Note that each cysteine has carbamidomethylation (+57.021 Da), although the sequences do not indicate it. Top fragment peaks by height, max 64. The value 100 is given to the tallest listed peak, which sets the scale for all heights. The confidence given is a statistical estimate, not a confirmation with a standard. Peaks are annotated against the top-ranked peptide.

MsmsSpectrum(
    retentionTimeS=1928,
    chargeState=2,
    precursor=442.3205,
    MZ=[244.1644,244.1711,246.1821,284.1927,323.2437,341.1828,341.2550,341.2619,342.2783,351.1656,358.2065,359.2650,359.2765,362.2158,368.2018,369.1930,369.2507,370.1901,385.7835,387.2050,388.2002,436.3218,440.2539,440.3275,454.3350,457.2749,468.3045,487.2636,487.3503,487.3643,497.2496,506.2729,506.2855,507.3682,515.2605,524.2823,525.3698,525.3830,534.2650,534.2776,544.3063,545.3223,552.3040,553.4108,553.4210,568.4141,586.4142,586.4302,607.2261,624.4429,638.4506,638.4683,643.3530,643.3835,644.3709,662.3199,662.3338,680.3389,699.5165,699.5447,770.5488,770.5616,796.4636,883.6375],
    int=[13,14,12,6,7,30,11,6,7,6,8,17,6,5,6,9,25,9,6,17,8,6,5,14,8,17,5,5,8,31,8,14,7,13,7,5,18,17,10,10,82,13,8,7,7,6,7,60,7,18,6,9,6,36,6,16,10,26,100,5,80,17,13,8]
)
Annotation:
m/z 246.1821: y2
m/z 341.2550: y3-H2O
m/z 359.2650: y3
m/z 385.7835: y7++
m/z 440.3275: int VKLV
m/z 487.3643: y4
m/z 507.3682: b5-H2O
m/z 525.3698: b5
m/z 586.4302: y5
m/z 638.4683: b6
m/z 699.5165: y6
m/z 770.5488: y7
m/z 883.6375: precursor
Peptide matches:
* LAIVKLVK (prob. 99%)
Explained intensity: 38% | Backbone bonds with an ion: 6 of 7 | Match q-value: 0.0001 | Protein match: Large ribosomal subunit protein bL12 (rplL, A0A3M7L5P5) | Residues: 68-75 | Residues whose order the peaks leave open: V7-K8

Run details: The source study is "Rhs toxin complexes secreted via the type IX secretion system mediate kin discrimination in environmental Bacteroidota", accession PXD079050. The analysed material came from Chryseobacterium nematophagum. Sample conditions: material: culture supernatant (secreted proteins); genotype: wild type; time: overnight culture; extract: TCA precipitation. Digestion protease: trypsin. Spectra from timsTOF HT.